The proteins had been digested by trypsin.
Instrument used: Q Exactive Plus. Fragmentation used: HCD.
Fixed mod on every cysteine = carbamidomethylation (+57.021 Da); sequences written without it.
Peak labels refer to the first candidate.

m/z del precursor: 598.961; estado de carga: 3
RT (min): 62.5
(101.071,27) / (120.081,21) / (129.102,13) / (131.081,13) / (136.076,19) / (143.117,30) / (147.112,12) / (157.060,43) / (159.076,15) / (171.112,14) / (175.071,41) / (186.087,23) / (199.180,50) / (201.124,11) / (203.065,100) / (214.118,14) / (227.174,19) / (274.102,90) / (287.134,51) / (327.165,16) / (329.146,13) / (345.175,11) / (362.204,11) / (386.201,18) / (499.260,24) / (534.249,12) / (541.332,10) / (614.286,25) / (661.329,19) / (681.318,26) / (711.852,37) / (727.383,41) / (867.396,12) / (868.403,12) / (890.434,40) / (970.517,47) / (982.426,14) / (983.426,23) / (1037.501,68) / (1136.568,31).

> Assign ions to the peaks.
147.112  y1
362.204  y3
499.260  y4
614.286  y5
890.434  y7
1037.501  y8
1136.568  y9
661.329  y11^2
711.852  y12^2
203.065  b2
274.102  b3
129.102  y1-H2O
345.175  y3-NH3
175.071  a2
131.081  internal TG-CO
143.117  internal AV-CO
159.076  internal TG
171.112  internal AV
186.087  internal GQ
201.124  internal VT
287.134  internal TGQ
386.201  internal VTGQ
101.071  imm. Q
120.081  imm. F
136.076  imm. Y

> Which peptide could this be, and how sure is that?
SDAVTGQVFYIDHNTK [confident]